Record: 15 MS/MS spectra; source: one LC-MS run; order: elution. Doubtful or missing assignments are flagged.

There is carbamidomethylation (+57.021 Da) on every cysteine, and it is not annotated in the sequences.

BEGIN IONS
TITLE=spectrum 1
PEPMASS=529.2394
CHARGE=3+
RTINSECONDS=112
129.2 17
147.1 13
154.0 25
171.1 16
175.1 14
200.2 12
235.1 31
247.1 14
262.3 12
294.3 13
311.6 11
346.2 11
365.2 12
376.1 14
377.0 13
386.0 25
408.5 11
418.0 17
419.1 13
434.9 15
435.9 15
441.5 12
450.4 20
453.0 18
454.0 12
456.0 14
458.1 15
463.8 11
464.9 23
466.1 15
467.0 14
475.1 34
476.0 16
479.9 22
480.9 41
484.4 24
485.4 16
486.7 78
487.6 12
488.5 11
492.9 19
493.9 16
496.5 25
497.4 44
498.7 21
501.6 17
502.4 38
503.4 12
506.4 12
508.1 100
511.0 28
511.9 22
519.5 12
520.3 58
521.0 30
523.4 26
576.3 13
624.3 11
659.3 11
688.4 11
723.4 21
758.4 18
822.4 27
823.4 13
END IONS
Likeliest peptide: RHAQEEM[Oxidation]THM[Oxidation]QR, probability 90%
Monoisotopic mass: 1584.6885 Da
Precursor mass error: +4.9 ppm
Residues whose order the peaks leave open: R1-A3, T8-Q11
Annotated peaks:
- y1, 175.1
- y5, 688.4
- b3, 365.2
- b4^2, 247.1
- b6^2, 376.1
- a1, 129.2
- b2 or y4^2, 294.3
- parent-H2O^3, 523.4

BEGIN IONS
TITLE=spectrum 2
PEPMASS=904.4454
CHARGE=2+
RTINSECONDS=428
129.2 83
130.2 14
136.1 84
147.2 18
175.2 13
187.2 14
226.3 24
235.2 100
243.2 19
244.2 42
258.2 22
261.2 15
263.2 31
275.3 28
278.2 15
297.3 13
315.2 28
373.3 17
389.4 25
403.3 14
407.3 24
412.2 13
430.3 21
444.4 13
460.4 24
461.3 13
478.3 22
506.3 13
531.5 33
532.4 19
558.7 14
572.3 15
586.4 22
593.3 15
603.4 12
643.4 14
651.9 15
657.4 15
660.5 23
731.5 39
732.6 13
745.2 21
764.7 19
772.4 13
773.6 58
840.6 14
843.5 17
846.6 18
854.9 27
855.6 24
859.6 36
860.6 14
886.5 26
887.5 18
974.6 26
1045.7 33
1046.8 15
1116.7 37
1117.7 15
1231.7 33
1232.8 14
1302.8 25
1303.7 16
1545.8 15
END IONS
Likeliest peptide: VYGGEADAADKAEAANKK, probability 99%
Monoisotopic mass: 1806.8748 Da
Precursor mass error: +0.8 ppm
Residues whose order the peaks leave open: G4-E5
Annotated peaks:
- y1, 147.2
- y2, 275.3
- y3, 389.4
- y4, 460.4
- y5, 531.5
- y6, 660.5
- y7, 731.5
- y8, 859.6
- y9, 974.6
- y10, 1045.7
- y11, 1116.7
- y12, 1231.7
- y13, 1302.8
- y13^2, 651.9
- y15^2, 745.2
- y16, 1545.8
- y16^2, 773.6
- y17^2, 854.9
- b2, 263.2
- b5, 506.3
- y1-H2O, 129.2
- y6-NH3, 643.4
- a2, 235.2
- a5, 478.3
- imm Y, 136.1
- y7 M+1, 732.6
- y8 M+1, 860.6
- y10 M+1, 1046.8
- y11 M+1, 1117.7
- y12 M+1, 1232.8
- y13 M+1, 1303.7

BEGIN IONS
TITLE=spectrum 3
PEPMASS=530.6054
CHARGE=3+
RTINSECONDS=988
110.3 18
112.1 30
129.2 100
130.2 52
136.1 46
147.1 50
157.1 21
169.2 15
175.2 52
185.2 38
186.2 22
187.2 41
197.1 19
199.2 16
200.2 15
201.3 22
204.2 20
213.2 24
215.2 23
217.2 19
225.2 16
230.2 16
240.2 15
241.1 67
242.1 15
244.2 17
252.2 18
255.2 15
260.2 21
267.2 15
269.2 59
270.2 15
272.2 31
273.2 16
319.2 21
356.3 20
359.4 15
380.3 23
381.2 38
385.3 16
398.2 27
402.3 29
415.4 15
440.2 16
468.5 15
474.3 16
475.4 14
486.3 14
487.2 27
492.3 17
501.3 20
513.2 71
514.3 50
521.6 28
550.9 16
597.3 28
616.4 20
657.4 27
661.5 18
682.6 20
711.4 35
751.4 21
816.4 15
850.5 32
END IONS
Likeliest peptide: MHELAEKNYDVIK, probability 99%
Monoisotopic mass: 1588.7919 Da
Precursor mass error: +1.5 ppm
Residues whose order the peaks leave open: M1-H2, L4-E6, N8-Y9
Annotated peaks:
- y1, 147.1
- y2, 260.2
- y3, 359.4
- y4, 474.3
- y6, 751.4
- y11^2, 661.5
- b2, 269.2
- b3, 398.2
- b6, 711.4
- b6^2, 356.3
- b10^2, 616.4
- y1-H2O, 129.2
- a2, 241.1
- imm H, 110.3
- imm Y, 136.1

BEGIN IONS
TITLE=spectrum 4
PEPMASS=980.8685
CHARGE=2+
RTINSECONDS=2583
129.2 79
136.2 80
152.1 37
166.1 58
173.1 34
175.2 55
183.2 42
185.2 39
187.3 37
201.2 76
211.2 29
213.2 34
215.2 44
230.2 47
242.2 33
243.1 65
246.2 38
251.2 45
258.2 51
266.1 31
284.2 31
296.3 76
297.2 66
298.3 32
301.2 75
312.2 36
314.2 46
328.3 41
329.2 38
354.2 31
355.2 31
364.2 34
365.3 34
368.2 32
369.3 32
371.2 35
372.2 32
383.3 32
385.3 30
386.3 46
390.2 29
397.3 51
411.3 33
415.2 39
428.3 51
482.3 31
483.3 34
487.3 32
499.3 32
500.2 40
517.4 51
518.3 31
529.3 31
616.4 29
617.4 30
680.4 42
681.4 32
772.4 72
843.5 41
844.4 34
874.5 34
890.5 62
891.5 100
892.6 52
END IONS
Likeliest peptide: NDAADLGAAGGM[Oxidation]GGMGGMGGMM[Oxidation], probability 25%; or NDAADLGAAGGM[Oxidation]GGMGGMGGM[Oxidation]M, probability 20%; or NDAADLGAAGGMGGM[Oxidation]GGMGGM[Oxidation]M, probability 15%; or NDAADLGAAGGMGGM[Oxidation]GGMGGMM[Oxidation], probability 10%
Annotated peaks, taking the likeliest candidate:
- y1, 166.1
- y3, 354.2
- y4, 411.3
- b2, 230.2
- b3, 301.2
- b5, 487.3

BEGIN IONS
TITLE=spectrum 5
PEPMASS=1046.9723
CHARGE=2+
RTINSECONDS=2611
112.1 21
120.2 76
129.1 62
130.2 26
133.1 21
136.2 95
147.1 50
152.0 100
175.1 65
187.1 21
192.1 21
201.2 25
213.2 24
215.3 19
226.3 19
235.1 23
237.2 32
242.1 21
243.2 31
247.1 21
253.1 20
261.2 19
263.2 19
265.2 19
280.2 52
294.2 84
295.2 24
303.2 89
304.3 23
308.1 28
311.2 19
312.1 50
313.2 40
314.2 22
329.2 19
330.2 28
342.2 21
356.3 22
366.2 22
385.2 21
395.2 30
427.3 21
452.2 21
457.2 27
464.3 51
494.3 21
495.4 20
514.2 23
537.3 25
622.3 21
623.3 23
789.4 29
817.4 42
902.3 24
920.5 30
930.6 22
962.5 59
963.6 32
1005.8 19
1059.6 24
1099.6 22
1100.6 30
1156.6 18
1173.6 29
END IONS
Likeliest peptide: CFSGIDHIENPDEDGIFK, probability 99%
Monoisotopic mass: 2091.9208 Da
Precursor mass error: +4.4 ppm
Residues whose order the peaks leave open: C1-F2, I5-H7, P11-D14, G15-I16
Annotated peaks:
- y1, 147.1
- y2, 294.2
- y4, 464.3
- y8, 920.5
- b2, 308.1
- b3, 395.2
- b4, 452.2
- b7, 817.4
- b8, 930.6
- b9, 1059.6
- b10, 1173.6
- y1-H2O, 129.1
- b10-NH3, 1156.6
- a1, 133.1
- a2, 280.2
- a5, 537.3
- a7, 789.4
- imm F, 120.2

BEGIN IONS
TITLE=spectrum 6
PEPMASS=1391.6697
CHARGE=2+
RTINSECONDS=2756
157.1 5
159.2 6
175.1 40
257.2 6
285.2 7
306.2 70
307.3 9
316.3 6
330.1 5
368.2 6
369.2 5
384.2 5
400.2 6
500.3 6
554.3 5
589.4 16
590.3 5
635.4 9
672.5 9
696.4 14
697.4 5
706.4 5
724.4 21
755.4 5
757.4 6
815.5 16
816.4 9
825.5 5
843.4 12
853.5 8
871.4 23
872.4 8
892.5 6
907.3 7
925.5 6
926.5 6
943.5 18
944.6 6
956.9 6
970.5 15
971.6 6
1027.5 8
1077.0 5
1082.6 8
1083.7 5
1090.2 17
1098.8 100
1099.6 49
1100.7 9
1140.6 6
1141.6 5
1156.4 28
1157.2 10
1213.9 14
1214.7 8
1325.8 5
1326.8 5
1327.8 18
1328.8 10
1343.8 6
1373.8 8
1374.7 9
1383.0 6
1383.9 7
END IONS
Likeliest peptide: GLADDDHFVGLAIDEDRQPELTAER, probability 99%
Monoisotopic mass: 2781.3206 Da
Precursor mass error: +1.5 ppm
Residues whose order the peaks leave open: G1-D4, A12-D14, P19-E20, L21-E24
Annotated peaks:
- y1, 175.1
- y5, 589.4
- y7, 815.5
- y8, 943.5
- y9, 1099.6
- y10, 1214.7
- y11, 1343.8
- y19^2, 1098.8
- y20^2, 1156.4
- y21^2, 1213.9
- b7, 724.4
- b8, 871.4
- b9, 970.5
- b10, 1027.5
- b11, 1140.6
- y1-H2O, 157.1
- y8-H2O, 925.5
- y8-NH3, 926.5
- y9-NH3, 1082.6
- y11-H2O, 1325.8
- b7-H2O, 706.4
- b8-H2O, 853.5
- a7, 696.4
- a8, 843.4
- y5 M+1, 590.3
- y7 M+1, 816.4
- b8 M+1, 872.4
- y8 M+1, 944.6
- b9 M+1, 971.6
- y9-NH3 M+1, 1083.7
- y9 M+1, 1100.7
- b11 M+1, 1141.6

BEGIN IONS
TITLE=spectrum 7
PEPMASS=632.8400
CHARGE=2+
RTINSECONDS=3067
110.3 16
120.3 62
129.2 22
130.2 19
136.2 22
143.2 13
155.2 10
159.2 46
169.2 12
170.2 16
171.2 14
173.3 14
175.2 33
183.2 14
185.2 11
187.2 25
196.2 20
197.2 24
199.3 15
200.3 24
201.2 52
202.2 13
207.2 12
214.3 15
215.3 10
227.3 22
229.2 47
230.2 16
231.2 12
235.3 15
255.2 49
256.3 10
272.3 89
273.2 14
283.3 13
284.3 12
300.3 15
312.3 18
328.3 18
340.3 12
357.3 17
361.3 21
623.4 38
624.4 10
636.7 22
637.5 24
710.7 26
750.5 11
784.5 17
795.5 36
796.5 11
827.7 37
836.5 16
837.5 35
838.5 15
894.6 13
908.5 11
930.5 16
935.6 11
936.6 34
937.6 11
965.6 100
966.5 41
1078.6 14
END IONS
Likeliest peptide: WIGIGDYTIRA, probability 99%
Monoisotopic mass: 1263.6612 Da
Precursor mass error: +3.4 ppm
Residues whose order the peaks leave open: G5-D6, Y7-A11
Annotated peaks:
- y5, 623.4
- y5^2, 312.3
- y7, 795.5
- y8, 908.5
- y9, 965.6
- y10, 1078.6
- b2, 300.3
- b3, 357.3
- a2, 272.3
- imm Y, 136.2
- y7 M+1, 796.5
- y9 M+1, 966.5

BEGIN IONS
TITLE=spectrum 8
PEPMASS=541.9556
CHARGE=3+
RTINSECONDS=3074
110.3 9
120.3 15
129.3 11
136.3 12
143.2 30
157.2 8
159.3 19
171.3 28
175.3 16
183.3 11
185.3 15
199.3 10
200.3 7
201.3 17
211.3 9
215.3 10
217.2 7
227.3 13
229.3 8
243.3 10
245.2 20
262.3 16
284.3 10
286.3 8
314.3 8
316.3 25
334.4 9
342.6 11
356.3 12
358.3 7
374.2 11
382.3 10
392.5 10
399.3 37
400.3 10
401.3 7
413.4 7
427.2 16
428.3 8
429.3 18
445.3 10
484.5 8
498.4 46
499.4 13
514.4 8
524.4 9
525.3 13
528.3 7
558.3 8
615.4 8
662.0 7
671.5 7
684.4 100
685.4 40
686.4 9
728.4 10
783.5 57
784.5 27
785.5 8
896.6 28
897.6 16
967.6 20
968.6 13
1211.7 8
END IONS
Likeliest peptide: LGIEDEALVWVHSR, probability 99%
Monoisotopic mass: 1622.8417 Da
Precursor mass error: +2.0 ppm
Residues whose order the peaks leave open: L1-G2
Annotated peaks:
- y1, 175.3
- y2, 262.3
- y3, 399.3
- y4, 498.4
- y5, 684.4
- y6, 783.5
- y6^2, 392.5
- y7, 896.6
- y8, 967.6
- y8^2, 484.5
- y10, 1211.7
- b2, 171.3
- b3, 284.3
- b4, 413.4
- b5, 528.3
- b7, 728.4
- y1-H2O, 157.2
- y2-NH3, 245.2
- y3-NH3, 382.3
- y11-H2O^2, 662.0
- a2, 143.2
- imm H, 110.3
- imm W, 159.3
- y3 M+1, 400.3
- y4 M+1, 499.4
- y5 M+1, 685.4
- y6 M+1, 784.5
- y7 M+1, 897.6
- y8 M+1, 968.6

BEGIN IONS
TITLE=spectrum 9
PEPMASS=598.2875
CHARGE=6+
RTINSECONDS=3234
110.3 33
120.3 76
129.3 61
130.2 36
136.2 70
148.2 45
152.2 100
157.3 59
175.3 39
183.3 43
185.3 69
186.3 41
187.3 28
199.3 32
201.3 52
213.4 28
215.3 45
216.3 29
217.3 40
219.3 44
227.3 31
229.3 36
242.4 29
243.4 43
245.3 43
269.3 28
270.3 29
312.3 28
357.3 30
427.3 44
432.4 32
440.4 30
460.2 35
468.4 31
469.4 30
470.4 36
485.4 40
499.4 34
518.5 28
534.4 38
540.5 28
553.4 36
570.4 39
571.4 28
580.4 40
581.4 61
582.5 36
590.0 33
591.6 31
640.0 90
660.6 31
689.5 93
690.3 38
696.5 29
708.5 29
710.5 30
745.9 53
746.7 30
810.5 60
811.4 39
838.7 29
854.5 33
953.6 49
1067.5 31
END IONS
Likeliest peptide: DKHMTADAAAHEVIEGQASALEELDDEYLKER, probability 90%
Monoisotopic mass: 3583.6737 Da
Precursor mass error: +2.1 ppm
Residues whose order the peaks leave open: D1-E12, Q17-L24, D25-E27, Y28-L29, K30-E31
Annotated peaks:
- y1, 175.3
- y3, 432.4
- y5, 708.5
- y8, 1067.5
- b12^2, 640.0
- b13^2, 689.5
- b14^2, 745.9
- b15^2, 810.5
- b16^2, 838.7
- imm H, 110.3
- imm Y, 136.2

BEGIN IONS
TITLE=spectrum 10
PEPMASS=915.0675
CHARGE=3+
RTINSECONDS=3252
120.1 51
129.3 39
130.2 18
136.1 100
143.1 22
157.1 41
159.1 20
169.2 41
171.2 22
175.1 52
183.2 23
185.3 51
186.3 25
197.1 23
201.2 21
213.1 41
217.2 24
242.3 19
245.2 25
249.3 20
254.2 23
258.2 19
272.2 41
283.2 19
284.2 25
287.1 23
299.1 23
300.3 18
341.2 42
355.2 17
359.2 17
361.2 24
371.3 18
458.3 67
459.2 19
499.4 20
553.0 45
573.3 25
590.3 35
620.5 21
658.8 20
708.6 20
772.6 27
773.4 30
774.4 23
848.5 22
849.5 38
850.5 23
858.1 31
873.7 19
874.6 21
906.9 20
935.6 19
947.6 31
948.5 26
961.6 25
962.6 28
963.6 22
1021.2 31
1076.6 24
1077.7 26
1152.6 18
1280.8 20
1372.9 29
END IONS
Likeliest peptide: AIDENCFFSDEVPDRWGDCIAAR, probability 99%
Monoisotopic mass: 2742.1802 Da
Precursor mass error: +0.2 ppm
Residues whose order the peaks leave open: A1-I2, D3-C6, F8-E11, P13-D14, R15-D18, C19-A22
Annotated peaks:
- y1, 175.1
- y5, 590.3
- y9^2, 553.0
- y11^2, 658.8
- y12^2, 708.6
- y16^2, 947.6
- y17^2, 1021.2
- b2, 185.3
- b18^2, 1077.7
- y3-H2O, 299.1
- y5-NH3, 573.3
- a3, 272.2
- a2 or y1-H2O, 157.1
- imm F, 120.1
- imm W, 159.1

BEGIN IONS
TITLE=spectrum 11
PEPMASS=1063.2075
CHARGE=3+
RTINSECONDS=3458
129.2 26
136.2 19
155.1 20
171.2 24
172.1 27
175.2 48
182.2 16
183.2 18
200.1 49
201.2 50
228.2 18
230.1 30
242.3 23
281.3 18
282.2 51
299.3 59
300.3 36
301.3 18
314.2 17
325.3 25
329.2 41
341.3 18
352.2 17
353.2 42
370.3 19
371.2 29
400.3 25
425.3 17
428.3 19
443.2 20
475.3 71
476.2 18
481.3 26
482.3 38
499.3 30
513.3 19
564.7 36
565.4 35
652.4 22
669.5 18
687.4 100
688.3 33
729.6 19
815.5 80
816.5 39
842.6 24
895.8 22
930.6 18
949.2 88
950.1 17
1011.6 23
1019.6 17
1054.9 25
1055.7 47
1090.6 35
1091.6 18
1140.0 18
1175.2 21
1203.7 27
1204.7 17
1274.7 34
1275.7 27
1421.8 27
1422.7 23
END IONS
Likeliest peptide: QAVAEIGAVASGISGSGPTLFALCDKPDTAQR, probability 99%
Monoisotopic mass: 3186.5979 Da
Precursor mass error: +0.9 ppm
Residues whose order the peaks leave open: Q1-A2, I6-G7, A8-V9, S11-S16, G17-L20, P27-D28, T29-Q31
Annotated peaks:
- y1, 175.2
- y4, 475.3
- y6, 687.4
- y7, 815.5
- y8, 930.6
- y9, 1090.6
- y10, 1203.7
- y11, 1274.7
- y12, 1421.8
- y16^2, 895.8
- y22^2, 1140.0
- y23^2, 1175.2
- b2, 200.1
- b3, 299.3
- b4, 370.3
- b5, 499.3
- b7, 669.5
- b2-H2O, 182.2
- b2-NH3, 183.2
- b3-H2O, 281.3
- b3-NH3, 282.2
- b4-H2O, 352.2
- b4-NH3, 353.2
- b5-H2O, 481.3
- b5-NH3, 482.3
- b7-NH3, 652.4
- a2, 172.1
- y4 M+1, 476.2
- y6 M+1, 688.3
- y7 M+1, 816.5
- y9 M+1, 1091.6
- y10 M+1, 1204.7
- y11 M+1, 1275.7
- y12 M+1, 1422.7

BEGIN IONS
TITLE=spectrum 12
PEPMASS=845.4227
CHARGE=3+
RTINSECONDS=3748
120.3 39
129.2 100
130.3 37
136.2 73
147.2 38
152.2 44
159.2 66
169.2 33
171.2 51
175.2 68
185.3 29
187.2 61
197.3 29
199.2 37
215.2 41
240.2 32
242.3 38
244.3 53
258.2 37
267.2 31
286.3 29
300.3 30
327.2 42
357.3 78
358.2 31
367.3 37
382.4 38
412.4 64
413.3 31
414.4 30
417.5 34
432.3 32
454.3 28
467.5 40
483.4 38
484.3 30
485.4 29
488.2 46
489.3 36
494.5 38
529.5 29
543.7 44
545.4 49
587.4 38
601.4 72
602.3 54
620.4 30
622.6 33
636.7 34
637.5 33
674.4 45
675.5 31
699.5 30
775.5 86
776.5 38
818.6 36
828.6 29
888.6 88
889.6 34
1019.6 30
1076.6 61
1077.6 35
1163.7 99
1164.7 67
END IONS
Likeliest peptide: MYGHLKGEVADAVSGMLTELQER, probability 90%
Monoisotopic mass: 2533.2305 Da
Precursor mass error: +6.2 ppm
Residues whose order the peaks leave open: M1-D11, Q21-E22
Annotated peaks:
- y1, 175.2
- y3, 432.3
- y4, 545.4
- y5, 674.4
- y6, 775.5
- y7, 888.6
- y8, 1019.6
- y9, 1076.6
- y10, 1163.7
- b11^2, 601.4
- b12^2, 636.7
- y2-H2O, 286.3
- a2, 267.2
- imm Y, 136.2
- y6 M+1, 776.5
- y7 M+1, 889.6
- y9 M+1, 1077.6
- y10 M+1, 1164.7

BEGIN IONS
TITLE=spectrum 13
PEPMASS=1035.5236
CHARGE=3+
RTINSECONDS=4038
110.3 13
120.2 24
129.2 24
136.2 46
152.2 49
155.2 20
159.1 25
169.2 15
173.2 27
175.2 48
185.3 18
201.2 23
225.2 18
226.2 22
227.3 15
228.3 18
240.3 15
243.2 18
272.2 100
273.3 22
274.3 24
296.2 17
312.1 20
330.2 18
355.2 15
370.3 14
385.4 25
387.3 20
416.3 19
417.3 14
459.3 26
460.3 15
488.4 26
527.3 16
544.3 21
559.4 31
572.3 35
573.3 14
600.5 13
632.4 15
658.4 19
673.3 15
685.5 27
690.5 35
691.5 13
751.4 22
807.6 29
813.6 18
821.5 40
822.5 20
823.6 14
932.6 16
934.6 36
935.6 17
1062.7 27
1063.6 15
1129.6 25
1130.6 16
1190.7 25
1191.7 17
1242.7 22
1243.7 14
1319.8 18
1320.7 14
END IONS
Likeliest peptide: HSAYILQNSDLPGFNQEQQLMMATLVR, probability 90%
Monoisotopic mass: 3103.5219 Da
Precursor mass error: +8.7 ppm
Residues whose order the peaks leave open: H1-S2, N8-D10, P12-Q16
Annotated peaks:
- y1, 175.2
- y2, 274.3
- y3, 387.3
- y4, 488.4
- y5, 559.4
- y6, 690.5
- y7, 821.5
- y8, 934.6
- y9, 1062.7
- y10, 1190.7
- y11, 1319.8
- b2, 225.2
- b3, 296.2
- b4, 459.3
- b5, 572.3
- b6, 685.5
- b7, 813.6
- b10, 1129.6
- b11, 1242.7
- y3-NH3, 370.3
- a5, 544.3
- imm F, 120.2
- imm Y, 136.2
- b5 M+1, 573.3
- y6 M+1, 691.5
- y7 M+1, 822.5
- y8 M+1, 935.6
- y9 M+1, 1063.6
- b10 M+1, 1130.6
- y10 M+1, 1191.7
- b11 M+1, 1243.7
- y11 M+1, 1320.7

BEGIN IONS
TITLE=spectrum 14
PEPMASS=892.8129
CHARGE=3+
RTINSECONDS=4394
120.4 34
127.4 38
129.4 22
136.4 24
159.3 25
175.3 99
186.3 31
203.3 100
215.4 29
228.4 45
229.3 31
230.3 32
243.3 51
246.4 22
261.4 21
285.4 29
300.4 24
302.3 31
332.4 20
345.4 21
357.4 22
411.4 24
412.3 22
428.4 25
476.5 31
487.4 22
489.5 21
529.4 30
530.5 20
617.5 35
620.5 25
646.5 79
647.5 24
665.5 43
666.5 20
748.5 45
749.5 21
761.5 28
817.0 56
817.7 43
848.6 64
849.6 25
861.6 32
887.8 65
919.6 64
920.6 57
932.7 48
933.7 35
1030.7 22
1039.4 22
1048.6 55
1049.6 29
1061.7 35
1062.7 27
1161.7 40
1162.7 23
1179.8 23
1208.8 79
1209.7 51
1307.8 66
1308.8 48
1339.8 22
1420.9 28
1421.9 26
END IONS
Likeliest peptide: AMVQGITQNNAQIVFEALMSNLRK, probability 90%
Monoisotopic mass: 2675.3887 Da
Precursor mass error: +10.5 ppm
Residues whose order the peaks leave open: A1-M2, Q4-G5, T7-Q12, N21-K24
Annotated peaks:
- y4, 530.5
- y5, 617.5
- y6, 748.5
- y7, 861.6
- y8, 932.7
- y9, 1061.7
- y10, 1208.8
- y11, 1307.8
- y12, 1420.9
- y18^2, 1039.4
- b2, 203.3
- b3, 302.3
- b5, 487.4
- y2-H2O, 285.4
- a2, 175.3
- imm F, 120.4
- y6 M+1, 749.5
- y8 M+1, 933.7
- y9 M+1, 1062.7
- y10 M+1, 1209.7
- y11 M+1, 1308.8
- y12 M+1, 1421.9

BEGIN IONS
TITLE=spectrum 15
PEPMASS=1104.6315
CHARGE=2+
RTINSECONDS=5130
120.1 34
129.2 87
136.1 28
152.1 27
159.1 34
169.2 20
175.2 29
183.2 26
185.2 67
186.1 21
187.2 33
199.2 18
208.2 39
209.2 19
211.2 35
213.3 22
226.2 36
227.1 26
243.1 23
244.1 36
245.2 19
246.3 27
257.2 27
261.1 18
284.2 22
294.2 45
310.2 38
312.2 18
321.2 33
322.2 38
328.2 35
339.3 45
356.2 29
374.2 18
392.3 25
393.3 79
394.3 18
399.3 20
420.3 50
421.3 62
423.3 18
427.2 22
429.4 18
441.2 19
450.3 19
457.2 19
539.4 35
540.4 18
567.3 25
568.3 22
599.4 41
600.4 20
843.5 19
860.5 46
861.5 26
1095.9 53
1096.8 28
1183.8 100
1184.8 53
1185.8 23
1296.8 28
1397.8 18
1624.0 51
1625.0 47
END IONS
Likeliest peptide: QPLVFPETLPLLPALEQFR, probability 90%
Monoisotopic mass: 2207.2354 Da
Precursor mass error: +5.9 ppm
Residues whose order the peaks leave open: Q1-P2, V4-F5, P6-E7, P10-L12, P13-E16
Annotated peaks:
- y1, 175.2
- y2, 322.2
- y3, 450.3
- y7, 860.5
- y10, 1183.8
- y11, 1296.8
- y12, 1397.8
- y14, 1624.0
- b2, 226.2
- b3, 339.3
- y7-NH3, 843.5
- b2-H2O, 208.2
- b3-H2O, 321.2
- b4-H2O, 420.3
- b4-NH3, 421.3
- b5-H2O, 567.3
- parent-H2O^2, 1095.9
- imm F, 120.1
- y7 M+1, 861.5
- y10 M+1, 1184.8
- y14 M+1, 1625.0

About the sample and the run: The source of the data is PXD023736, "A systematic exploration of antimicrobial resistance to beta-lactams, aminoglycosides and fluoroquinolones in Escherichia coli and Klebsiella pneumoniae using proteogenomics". Sample: Escherichia coli. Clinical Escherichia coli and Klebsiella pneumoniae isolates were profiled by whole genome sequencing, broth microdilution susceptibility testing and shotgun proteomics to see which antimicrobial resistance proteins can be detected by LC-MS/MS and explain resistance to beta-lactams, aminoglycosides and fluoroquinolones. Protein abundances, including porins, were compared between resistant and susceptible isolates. Overnight Mueller-Hinton II broth cultures pelleted; lysis in deoxycholate buffer with heat and sonication, reduction, alkylation, acetone precipitation, trypsin digestion; nano-LC C18 90-min gradient, Orbitrap Fusion Lumos DDA, HCD with ion trap MS/MS. Sample conditions: material: cell pellet; medium: Mueller-Hinton II broth; time: overnight culture. Cleavage enzyme: trypsin. The instrument in this experiment was Orbitrap Fusion Lumos; ions were fragmented by HCD. Fragment tolerance: 0.5 m/z.